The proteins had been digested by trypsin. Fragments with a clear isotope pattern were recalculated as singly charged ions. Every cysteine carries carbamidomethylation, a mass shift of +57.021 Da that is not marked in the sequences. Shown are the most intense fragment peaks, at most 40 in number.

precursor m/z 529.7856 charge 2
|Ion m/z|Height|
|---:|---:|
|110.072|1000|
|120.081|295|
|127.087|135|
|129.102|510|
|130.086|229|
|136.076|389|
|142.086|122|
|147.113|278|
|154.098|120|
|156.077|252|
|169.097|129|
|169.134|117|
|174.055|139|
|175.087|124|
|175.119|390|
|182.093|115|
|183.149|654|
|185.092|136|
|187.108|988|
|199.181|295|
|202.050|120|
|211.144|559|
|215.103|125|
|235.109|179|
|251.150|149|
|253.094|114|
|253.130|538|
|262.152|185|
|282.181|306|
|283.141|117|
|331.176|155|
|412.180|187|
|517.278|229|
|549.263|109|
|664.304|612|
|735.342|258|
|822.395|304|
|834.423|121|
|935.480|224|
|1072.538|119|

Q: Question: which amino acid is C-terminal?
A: Histidine (H)

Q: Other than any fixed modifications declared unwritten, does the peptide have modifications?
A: No, nothing to report.

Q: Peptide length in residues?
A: The peptide has 10 residues.

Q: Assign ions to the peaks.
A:
- y1+, 156.077
- y2+, 253.130
- y6+, 664.304
- y7+, 735.342
- b2+, 211.144
- a2+, 183.149
- internal PIA, 282.181
- internal PGQ, 283.141
- internal PGQE, 412.180
- immonium H, 110.072

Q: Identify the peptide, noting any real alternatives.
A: {"LPIAPGQEPH": "confident, 99%"}